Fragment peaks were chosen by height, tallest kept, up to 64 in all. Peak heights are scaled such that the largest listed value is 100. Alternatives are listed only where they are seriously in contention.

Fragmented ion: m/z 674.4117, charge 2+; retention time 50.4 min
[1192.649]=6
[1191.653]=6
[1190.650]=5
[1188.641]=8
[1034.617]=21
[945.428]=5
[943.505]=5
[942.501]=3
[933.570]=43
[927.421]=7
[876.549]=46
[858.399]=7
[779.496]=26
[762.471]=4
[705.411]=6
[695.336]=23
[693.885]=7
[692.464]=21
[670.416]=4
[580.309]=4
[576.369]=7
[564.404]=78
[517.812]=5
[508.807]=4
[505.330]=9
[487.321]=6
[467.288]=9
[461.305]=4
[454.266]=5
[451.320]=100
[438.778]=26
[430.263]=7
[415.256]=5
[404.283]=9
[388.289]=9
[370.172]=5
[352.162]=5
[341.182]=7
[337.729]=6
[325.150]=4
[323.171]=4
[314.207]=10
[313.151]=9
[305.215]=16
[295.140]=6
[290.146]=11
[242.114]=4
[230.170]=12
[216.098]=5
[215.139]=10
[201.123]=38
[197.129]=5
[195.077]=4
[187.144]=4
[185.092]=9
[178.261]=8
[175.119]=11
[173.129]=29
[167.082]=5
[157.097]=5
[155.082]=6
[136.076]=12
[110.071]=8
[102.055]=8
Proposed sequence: SLLTGPSQLK[TMTpro]
Estimated confidence: near certain, 99%
Elemental formula: C54[13C]7H107N13[15N]2O18; Error: -0.4 ppm; Explained intensity: 70%; Protein match: Phosphoglucomutase-like protein 5 (Pgm5, Q8BZF8); Location: 215-224; Organism: Mus musculus; Observed mass: 1346.809 Da; Order not fixed by the main ion series: S1-L2
Peak identities: internal GP at 155.082, internal PS-CO at 157.097, internal PS-H2O at 167.082, a2 at 173.129, internal PS at 185.092, internal LT-CO at 187.144, internal LT-H2O at 197.129, b2 at 201.123, internal LT at 215.139, internal SQ at 216.098, internal GPS at 242.114, internal PSQ-H2O at 295.140, intact tag at 305.215, internal PSQ at 313.151, b3 at 314.207, internal GPSQ at 370.172, b4 at 415.256, y5-NH3^2 at 430.263, y5^2 at 438.778, y1 at 451.320, b5-H2O at 454.266, y6^2 at 467.288, y7-H2O^2 at 508.807, y7^2 at 517.812, y2 at 564.404, y3 at 692.464, y4-NH3 at 762.471, y4 at 779.496, y5 at 876.549, y6 at 933.570, y7 at 1034.617

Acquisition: Source species: Mus musculus. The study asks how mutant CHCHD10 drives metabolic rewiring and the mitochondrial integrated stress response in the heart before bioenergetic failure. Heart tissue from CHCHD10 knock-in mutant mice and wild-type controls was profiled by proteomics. Experimental condition: material: heart. The digest was prepared with trypsin. For these measurements the instrument was Orbitrap Fusion Lumos and fragmentation was done by HCD.